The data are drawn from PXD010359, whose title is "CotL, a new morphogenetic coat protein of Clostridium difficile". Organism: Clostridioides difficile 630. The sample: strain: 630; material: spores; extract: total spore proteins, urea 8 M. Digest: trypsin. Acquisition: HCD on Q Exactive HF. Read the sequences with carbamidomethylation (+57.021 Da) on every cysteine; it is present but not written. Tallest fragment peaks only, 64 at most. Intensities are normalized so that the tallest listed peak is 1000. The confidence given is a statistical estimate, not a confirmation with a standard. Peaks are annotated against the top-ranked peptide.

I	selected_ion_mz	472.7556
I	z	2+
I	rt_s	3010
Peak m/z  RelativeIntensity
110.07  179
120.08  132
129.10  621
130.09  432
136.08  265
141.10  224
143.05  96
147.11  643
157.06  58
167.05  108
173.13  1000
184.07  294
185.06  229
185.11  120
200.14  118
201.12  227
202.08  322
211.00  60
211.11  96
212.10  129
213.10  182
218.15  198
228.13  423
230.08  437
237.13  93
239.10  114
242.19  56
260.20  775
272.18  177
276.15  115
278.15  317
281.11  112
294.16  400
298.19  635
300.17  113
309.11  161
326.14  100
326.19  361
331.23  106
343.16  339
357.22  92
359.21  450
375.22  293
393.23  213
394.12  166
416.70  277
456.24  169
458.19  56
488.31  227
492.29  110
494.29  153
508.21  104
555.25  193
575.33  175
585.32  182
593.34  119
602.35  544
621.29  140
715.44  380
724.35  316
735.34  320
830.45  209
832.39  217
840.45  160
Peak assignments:
129.10,y(1)-H2O
130.09,y(1)-NH3
147.11,y(1)
202.08,a(2)
230.08,b(2)
242.19,y(2)-H2O
260.20,y(2)
326.14,b(3)-NH3
343.16,b(3)
357.22,y(3)-H2O
375.22,y(3)
456.24,int(DLNL)
488.31,y(4)
585.32,y(5)-NH3
602.35,y(5)
715.44,y(6)
Peptide: NDLNLDLK
P(correct): 0.70
Could also be: NDLNIDLK, 0.30
Precursor neutral mass: 943.497 Da